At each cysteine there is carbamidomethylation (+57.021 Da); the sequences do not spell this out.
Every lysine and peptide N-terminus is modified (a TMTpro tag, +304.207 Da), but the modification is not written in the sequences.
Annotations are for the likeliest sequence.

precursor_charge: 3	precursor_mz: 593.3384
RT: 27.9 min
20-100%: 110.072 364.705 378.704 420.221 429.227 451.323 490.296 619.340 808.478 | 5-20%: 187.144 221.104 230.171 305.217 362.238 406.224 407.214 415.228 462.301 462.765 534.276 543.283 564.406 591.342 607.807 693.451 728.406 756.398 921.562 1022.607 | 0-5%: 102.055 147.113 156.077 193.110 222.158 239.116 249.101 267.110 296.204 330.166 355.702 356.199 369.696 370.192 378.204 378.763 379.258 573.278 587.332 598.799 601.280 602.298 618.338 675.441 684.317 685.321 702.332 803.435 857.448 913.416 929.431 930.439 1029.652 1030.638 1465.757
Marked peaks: 451.323: y1, 564.406: y2, 693.451: y3, 808.478: y4, 921.562: y5, 1022.607: y6, 362.238: b1, 490.296: b2, 619.340: b3, 756.398: b4, 378.704: b4++, 857.448: b5, 429.227: b5++, 543.283: b7++, 607.807: b8++, 675.441: y3-H2O, 369.696: b4-H2O++, 370.192: b4-NH3++, 420.221: b5-H2O++, 534.276: b7-H2O++, 598.799: b8-H2O++, 462.301: a2, 591.342: a3, 728.406: a4, 587.332: precursor-H2O+++, 221.104: internal HT-H2O, 239.116: internal HT, 249.101: internal EH-H2O, 267.110: internal EH, 330.166: internal TID, 102.055: E immonium, 110.072: H immonium, 305.217: tag ion
Match: GQEHTIDELK
Match confidence: 99%
Alternatives: none
Elemental formula: C65[13C]14H130N16[15N]4O25
Monoisotopic mass: 1776.9867 Da
Mass error: +3.7 ppm
Share of listed intensity explained: 75%
Bonds covered: 9 of 9
Protein match: Microtubule-associated protein 2 (Map2, P20357)
Location: 484-493
Taxon: Mus musculus
Observed mass: 1776.993 Da

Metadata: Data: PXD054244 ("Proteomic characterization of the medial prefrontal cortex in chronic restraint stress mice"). The origin of the sample is Mus musculus. Sample details: material: medial prefrontal cortex. Protein digestion was performed with trypsin. Recorded on Orbitrap Fusion Lumos.